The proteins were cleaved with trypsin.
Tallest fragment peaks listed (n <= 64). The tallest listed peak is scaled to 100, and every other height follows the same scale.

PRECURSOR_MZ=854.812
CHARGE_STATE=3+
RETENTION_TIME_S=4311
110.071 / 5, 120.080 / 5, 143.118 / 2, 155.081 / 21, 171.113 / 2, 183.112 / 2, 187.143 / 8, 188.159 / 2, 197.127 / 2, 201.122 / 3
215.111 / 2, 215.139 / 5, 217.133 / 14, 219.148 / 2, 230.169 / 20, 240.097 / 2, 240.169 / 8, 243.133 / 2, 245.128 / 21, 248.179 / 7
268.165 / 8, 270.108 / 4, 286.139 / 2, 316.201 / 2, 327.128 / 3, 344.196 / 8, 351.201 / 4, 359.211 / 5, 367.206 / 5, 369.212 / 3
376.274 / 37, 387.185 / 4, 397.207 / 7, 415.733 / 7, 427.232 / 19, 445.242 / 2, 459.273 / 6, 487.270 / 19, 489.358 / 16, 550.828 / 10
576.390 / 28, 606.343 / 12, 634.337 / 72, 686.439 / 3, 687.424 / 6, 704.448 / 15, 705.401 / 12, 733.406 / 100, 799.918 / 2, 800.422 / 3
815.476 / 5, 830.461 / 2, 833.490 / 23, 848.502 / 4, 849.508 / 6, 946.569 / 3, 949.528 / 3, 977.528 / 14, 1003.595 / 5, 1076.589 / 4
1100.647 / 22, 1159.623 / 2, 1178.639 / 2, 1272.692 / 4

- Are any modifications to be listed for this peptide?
  Yes. Modification list: a TMT 6/10/11-plex tag on the N-terminus and a TMT 6/10/11-plex tag on K20.

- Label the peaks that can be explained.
  immonium F (120.080), LG-CO internal (143.118), PG internal (155.081), LG internal (171.113), VT-H2O internal (183.112), TL-CO internal (187.143), VP internal (197.127), VT internal (201.122), TL internal (215.139), PF-CO internal (217.133), intact tag (230.169), IE internal (243.133), PF internal (245.128), PGI internal (268.165), GDP internal (270.108), LGD internal (286.139), GDPG internal (327.128), FVP internal (344.196), b1 (359.211), y1 (376.274), TLGD internal (387.185), PGIE internal (397.207), PFVT internal (445.242), a3 (459.273), b3 (487.270), y2 (489.358), y8++ (550.828), y3 (576.390), a4 (606.343), b4 (634.337), y4-H2O (686.439), y4-NH3 (687.424), y4 (704.448), b5 (733.406), y5-H2O (815.476), b6 (830.461), y5 (833.490), y6 (946.569), a7 (949.528), b7 (977.528), y7 (1003.595), b8 (1076.589), y8 (1100.647), b9-H2O (1159.623), y10 (1272.692)

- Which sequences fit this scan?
  [TMT6plex]-EGAFVPFVTLGDPGIEQSLK[TMT6plex]
Match confidence: secure
Competing matches: none

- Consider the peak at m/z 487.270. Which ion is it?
  What appears at m/z 487.270 is b3, namely the first 3 residues (EGA), charge 1+.

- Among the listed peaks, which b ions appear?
  b1, b3, b4, b5, b6, b7 and b8.

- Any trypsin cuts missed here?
  No, none.